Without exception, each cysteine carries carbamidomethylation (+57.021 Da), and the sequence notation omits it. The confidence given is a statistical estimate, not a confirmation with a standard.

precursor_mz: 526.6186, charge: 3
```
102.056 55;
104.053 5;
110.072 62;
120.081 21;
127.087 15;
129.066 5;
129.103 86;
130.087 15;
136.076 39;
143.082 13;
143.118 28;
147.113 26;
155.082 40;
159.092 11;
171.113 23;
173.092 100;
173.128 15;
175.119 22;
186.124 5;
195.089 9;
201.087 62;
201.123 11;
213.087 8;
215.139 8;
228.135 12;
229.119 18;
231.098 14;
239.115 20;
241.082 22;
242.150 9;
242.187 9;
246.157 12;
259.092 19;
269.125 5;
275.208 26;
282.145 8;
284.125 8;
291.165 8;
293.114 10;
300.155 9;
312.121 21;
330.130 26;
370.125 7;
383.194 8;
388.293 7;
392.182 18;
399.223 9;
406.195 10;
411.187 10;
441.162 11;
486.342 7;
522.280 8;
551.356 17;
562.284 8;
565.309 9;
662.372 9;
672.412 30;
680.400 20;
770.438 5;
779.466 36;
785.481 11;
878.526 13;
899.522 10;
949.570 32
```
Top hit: AEEEAVAVVEYIKK 99%
Modified residues: none; Monoisotopic mass: 1576.8348 Da; Explained intensity: 52%; From protein: Dihydrolipoyl dehydrogenase (NCU02407, Q7S477); Species: Neurospora crassa; Measured neutral mass: 1576.834 Da
Peak assignments:
173.092	a2
129.103	y1-H2O
201.087	b2
102.056	imm(E)
136.076	imm(Y)
779.466	y6
949.570	y8
275.208	y2
330.130	b3
147.113	y1
312.121	b3-H2O
680.400	y5
392.182	VEY internal
551.356	y4
130.087	y1-NH3
441.162	b4-H2O
406.195	EYI internal
242.150	AVA internal
300.155	EAV internal
399.223	AVVE internal
282.145	EAV-H2O internal
388.293	y3

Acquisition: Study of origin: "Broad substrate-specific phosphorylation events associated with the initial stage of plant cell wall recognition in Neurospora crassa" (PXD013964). Species sampled: Neurospora crassa. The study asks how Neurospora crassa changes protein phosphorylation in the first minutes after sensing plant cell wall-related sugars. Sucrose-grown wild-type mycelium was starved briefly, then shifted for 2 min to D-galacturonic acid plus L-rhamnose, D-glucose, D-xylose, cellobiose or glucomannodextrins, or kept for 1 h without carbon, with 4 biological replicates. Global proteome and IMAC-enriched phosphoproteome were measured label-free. Recorded for this sample: strain: FGSC 2489; genotype: wild type; medium: Vogel's salts, pre-grown on 2% sucrose; treatment: cellobiose; dose: 0.5%; time: 2 minute. Protein cleavage by trypsin. MS/MS acquired on Q Exactive.